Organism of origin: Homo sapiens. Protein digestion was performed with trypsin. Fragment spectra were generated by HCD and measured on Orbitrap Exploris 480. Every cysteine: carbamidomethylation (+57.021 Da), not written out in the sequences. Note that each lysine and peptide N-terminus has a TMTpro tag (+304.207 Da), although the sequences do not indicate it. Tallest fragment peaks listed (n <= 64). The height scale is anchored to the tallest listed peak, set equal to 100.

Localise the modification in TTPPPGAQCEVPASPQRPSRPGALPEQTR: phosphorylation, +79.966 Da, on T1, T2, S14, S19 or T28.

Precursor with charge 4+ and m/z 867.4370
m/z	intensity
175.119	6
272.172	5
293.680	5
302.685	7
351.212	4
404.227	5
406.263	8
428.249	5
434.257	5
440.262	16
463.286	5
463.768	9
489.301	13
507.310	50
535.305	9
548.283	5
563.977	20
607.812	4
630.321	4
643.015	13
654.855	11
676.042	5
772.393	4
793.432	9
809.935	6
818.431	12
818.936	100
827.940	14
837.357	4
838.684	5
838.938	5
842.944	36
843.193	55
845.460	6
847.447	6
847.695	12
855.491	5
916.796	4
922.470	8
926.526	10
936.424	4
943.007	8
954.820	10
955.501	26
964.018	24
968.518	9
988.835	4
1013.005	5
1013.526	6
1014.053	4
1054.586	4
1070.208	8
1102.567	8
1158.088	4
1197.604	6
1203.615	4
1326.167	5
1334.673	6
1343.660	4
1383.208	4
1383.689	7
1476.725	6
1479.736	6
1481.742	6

Site = S14; peptide = TTPPPGAQCEVPAS[Phospho]PQRPSRPGALPEQTR. On the basis of y15^3+ at 563.977, y12^2+ at 654.855 and y15^2+ at 845.460, the site that fits is S14, not S19. S14 accounts for b2 at 507.310, b6 at 855.491 and b7 at 926.526, which T2 cannot do. The observation of b1 at 406.263, b2 at 507.310 and b7 at 926.526 is consistent with S14 and inconsistent with T1.

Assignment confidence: 0.99
What each peak is:
- prec-98^4+ 13C, 843.193
- b2, 507.310
- prec-98^4+, 842.944
- y18-98^2+, 964.018
- y15^3+, 563.977
- b2-18, 489.301
- y12^2+, 654.855
- b7, 926.526
- y9, 968.518
- b1, 406.263
- y25-98^2+, 1334.673
- y1, 175.119
- y15^2+, 845.460
- y3, 404.227
- b6, 855.491
- y18^2+, 1013.005
- internal PPPGAQ, 548.283
- b8, 1054.586
- y21-98^2+, 1158.088
- y5, 630.321
- y26-98^2+, 1383.208
- b10, 1343.660